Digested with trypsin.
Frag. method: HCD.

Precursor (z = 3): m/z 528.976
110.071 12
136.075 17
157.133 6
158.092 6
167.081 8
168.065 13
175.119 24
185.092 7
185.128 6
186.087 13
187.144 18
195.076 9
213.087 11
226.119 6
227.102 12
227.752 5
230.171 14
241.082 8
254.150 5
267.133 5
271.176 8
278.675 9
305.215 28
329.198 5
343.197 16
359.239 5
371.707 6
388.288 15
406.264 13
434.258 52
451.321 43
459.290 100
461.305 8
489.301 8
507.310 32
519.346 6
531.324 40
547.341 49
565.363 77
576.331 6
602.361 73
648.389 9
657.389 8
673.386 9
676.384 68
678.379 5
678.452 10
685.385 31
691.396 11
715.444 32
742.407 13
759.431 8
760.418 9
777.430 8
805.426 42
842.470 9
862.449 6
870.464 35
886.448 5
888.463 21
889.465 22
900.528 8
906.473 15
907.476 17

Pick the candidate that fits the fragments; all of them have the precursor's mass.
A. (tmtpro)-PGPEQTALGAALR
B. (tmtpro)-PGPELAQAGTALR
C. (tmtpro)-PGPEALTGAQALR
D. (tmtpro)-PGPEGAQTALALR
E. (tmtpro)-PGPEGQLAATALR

Candidate E.

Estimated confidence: 0.90
Fragment matches: 158.092 -> y1-NH3, 175.119 -> y1, 271.176 -> y2-NH3, 305.215 -> whole tag, 359.239 -> y3, 459.290 -> b2, 531.324 -> y5, 602.361 -> y6, 657.389 -> a4, 685.385 -> b4, 715.444 -> y7, 742.407 -> b5, 842.470 -> a6, 870.464 -> b6, 900.528 -> y9